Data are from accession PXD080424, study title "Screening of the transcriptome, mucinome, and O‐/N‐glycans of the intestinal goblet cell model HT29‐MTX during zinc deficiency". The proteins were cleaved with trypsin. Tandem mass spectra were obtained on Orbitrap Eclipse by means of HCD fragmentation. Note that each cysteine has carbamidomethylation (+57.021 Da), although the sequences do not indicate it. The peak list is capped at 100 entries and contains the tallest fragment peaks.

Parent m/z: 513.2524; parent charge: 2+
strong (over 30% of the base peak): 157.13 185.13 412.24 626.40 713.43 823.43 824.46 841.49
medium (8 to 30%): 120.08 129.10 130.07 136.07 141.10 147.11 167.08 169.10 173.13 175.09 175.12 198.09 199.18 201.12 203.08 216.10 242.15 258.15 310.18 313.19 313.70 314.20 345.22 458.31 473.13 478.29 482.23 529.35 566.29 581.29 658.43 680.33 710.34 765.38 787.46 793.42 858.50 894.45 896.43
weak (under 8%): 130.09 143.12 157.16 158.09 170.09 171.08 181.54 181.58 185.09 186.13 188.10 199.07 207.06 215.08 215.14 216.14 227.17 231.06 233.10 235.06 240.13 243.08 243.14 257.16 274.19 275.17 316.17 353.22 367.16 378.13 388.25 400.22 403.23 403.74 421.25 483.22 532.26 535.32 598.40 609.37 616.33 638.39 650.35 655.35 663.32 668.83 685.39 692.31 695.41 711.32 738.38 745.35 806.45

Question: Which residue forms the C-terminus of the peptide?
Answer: Lysine, symbol K.

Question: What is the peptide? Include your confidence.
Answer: MALEVGDYK (prob. 99%)

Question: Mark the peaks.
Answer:
* 823.43 = y7
* 310.18 = y2
* 175.09 = a2
* 203.08 = b2
* 894.45 = y8
* 129.10 = y1-H2O
* 581.29 = y5
* 147.11 = y1
* 710.34 = y6
* 136.07 = Y immonium
* 482.23 = y4
* 130.09 = y1-NH3
* 316.17 = b3
* 692.31 = y6-H2O
Likely interfering peptide: ALQSPALGLR/2 at m/z 513.31, with y1 175.12, b2 185.13, b3 313.19, y3 345.22, b4 400.22, y4 458.31, y5 529.35, y6 626.40, y7 713.43, y8 841.49